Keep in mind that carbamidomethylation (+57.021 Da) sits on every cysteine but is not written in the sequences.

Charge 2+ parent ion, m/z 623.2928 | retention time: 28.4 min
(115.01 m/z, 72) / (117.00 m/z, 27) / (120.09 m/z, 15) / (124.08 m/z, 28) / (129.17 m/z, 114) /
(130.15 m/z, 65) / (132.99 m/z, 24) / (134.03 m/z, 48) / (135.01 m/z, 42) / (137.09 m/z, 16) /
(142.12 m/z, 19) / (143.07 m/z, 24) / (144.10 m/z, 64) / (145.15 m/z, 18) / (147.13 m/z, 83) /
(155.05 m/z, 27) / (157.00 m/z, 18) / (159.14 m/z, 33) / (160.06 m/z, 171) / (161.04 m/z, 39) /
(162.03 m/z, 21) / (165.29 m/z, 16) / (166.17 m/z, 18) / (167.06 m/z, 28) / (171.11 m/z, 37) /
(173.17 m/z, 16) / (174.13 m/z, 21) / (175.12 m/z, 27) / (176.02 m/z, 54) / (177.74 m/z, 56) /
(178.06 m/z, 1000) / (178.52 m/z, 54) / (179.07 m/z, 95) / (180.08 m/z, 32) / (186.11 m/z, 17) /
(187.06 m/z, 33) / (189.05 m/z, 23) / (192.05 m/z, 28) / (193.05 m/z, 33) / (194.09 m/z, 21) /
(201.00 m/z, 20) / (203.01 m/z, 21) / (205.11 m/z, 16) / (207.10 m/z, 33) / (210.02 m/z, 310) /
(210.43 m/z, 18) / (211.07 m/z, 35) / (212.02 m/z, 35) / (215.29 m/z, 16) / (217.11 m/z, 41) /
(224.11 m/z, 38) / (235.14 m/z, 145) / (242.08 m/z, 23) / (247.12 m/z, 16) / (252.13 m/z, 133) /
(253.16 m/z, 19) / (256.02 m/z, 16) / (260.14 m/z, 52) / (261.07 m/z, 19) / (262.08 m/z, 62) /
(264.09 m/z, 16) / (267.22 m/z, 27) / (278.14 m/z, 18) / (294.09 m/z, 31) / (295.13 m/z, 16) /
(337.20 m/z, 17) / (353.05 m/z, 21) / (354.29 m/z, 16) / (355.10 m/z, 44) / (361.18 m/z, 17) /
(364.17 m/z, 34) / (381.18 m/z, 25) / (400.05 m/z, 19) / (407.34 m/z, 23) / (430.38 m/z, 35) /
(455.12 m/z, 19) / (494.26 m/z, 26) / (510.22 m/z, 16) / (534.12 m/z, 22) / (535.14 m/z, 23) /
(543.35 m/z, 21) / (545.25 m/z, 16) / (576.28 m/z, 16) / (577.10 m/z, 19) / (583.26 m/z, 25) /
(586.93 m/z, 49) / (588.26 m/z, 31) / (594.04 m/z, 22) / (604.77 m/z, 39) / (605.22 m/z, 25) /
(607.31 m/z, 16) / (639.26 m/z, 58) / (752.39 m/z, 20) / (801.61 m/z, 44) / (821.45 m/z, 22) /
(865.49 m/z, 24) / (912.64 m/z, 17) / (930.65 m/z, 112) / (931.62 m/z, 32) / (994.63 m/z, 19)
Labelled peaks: 129.17 y1-H2O, 147.13 y1, 224.11 a2, 235.14 b2-NH3, 252.13 b2, 260.14 y2, 364.17 b3-NH3, 381.18 b3, 407.34 y3, 494.26 y4, 639.26 b5, 821.45 b7-H2O, 865.49 y7
What it could be: {"NHEEEISM[+15.9949]LK": "strong"}
Calculated mass: 1244.5707 Da; Bond coverage: 7 of 9; Neutral mass: 1244.571 Da; Residues whose order the peaks leave open: N1-H2

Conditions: Proteolytic enzyme: trypsin. The spectra were recorded with HCD fragmentation. Expect fragment mass errors of up to 0.5 m/z.